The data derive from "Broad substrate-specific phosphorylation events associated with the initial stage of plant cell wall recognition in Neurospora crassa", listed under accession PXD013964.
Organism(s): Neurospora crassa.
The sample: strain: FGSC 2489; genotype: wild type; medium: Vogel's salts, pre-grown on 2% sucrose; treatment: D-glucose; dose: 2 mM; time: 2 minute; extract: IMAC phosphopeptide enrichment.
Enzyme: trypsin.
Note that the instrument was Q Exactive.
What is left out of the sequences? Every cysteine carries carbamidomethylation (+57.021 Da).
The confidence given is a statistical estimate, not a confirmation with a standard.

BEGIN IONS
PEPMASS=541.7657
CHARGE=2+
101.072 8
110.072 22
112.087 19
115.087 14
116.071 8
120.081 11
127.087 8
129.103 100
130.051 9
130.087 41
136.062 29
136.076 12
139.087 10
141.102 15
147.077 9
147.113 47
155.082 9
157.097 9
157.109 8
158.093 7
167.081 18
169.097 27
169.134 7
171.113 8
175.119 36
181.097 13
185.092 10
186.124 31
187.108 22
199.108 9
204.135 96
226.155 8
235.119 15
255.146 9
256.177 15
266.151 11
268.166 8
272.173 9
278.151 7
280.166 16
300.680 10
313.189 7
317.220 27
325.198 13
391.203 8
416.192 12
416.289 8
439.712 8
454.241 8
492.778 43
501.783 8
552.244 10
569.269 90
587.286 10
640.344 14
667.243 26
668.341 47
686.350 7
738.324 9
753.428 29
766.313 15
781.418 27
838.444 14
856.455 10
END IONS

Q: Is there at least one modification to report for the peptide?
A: Yes. Modification list: phosphorylation on S3.

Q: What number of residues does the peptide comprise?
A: The peptide is 9 residues long.

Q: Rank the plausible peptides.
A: RVS[Phospho]EDVLGK
ID confidence: very strong

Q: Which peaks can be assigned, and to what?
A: 129.10 = y1-H2O | 204.14 = y2 | 569.27 = b5-H3PO4 | 147.11 = y1 | 668.34 = b6-H3PO4 | 492.78 = parent-H3PO4²⁺ | 130.09 = y1-NH3 | 186.12 = y2-H2O | 781.42 = b7-H3PO4 | 317.22 = y3 | 667.24 = b5 | 187.11 = y2-NH3 | 112.09 = immonium R-NH3 | 766.31 = b6 | 256.18 = b2 | 838.44 = b8-H3PO4 | 325.20 = b3-H3PO4 | 738.32 = a6 | 454.24 = b4-H3PO4 | 416.29 = y4 | 171.11 = int(LG)

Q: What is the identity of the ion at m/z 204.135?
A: What appears at m/z 204.135 is y2, namely the last 2 residues (GK), charge 1+.